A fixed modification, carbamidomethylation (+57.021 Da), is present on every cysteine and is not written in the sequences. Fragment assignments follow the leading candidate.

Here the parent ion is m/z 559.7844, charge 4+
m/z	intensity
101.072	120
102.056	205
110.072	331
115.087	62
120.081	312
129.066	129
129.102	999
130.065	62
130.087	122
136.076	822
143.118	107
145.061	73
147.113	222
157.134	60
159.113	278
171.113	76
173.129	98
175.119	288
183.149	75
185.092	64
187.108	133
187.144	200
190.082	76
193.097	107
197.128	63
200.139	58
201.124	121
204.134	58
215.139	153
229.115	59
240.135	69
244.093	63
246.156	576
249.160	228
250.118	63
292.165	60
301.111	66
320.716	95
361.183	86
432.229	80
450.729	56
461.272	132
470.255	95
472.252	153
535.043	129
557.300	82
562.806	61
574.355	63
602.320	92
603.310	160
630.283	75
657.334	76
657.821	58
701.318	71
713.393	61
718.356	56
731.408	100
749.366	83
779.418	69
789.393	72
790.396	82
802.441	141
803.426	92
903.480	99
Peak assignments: 175.119 [y1 +R]; 246.156 [y2 +A]; 361.183 [y3 +N[Deamidated]]; 603.310 [y5 +LE]; 731.408 [y6 +K]; 802.441 [y7 +A]; 470.255 [y8^2 +H]; 713.393 [y6-18]; 657.334 [y11-18^2]; 657.821 [y11-17^2]; 249.160 [a2]; 101.072 [imm(Q)]; 102.056 [imm(E)]; 110.072 [imm(H)]; 136.076 [imm(Y)]
Peptide: LYKEELEQTYHAKLEN[Deamidated]AR (strong, 90%)
Molecular formula: C99H154N26O33; Taxon: Homo sapiens

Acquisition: Sample organism: Homo sapiens. Sample conditions: material: peripheral blood mononuclear cells; treatment: inflammatory stimulation plus dexamethasone; extract: nuclear proteins; method: Q Exactive LC-MS/MS. Digest: trypsin. Fragmentation method: HCD.